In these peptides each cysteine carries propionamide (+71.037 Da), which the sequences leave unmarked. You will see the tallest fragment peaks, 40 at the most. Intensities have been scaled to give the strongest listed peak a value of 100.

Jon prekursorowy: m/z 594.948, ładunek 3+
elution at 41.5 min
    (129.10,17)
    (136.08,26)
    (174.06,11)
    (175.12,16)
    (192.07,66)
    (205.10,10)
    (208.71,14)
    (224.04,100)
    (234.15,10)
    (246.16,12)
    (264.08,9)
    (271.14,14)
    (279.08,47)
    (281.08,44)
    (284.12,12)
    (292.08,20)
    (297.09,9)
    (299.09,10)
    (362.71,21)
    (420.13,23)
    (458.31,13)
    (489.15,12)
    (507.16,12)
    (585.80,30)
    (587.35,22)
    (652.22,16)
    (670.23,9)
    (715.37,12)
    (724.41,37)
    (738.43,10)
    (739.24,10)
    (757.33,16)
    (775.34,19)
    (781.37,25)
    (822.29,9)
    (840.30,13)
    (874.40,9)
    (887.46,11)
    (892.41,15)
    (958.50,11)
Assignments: 234.15 y2 +SK, 781.37 y7, 775.34 b7, 874.40 b8 +V, 129.10 y1-H2O, 892.41 y8-NH3, 757.33 b7-H2O
Putative peptide: MDRDLGSVQGFEDVSK (prob. 90%)
PTMs: none | Formula: C74H119N21O28S | Theoretical neutral mass: 1781.8254 Da | Intensity explained: 14% | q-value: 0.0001 | From protein: Zinc finger CCCH domain-containing protein 13 (Zc3h13, E9Q784) | Protein positions: 1478-1493 | Species: Mus musculus | Precursor neutral mass: 1781.822 Da | Order taken from the database: M1-S7, G10-V14, S15-K16

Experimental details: Sample origin: Mus musculus. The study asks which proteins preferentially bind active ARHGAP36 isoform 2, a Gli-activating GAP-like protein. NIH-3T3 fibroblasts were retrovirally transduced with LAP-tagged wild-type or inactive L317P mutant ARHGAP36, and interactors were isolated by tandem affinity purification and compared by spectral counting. Experimental condition: strain: NIH-3T3; material: fibroblast cells; treatment: retroviral transduction of ARHGAP36-LAP; time: 24 hours after transduction; medium: DMEM with 10% calf serum; extract: LAP tandem affinity purification (anti-GFP and S-protein beads), on-bead digest. The proteins were cleaved with trypsin.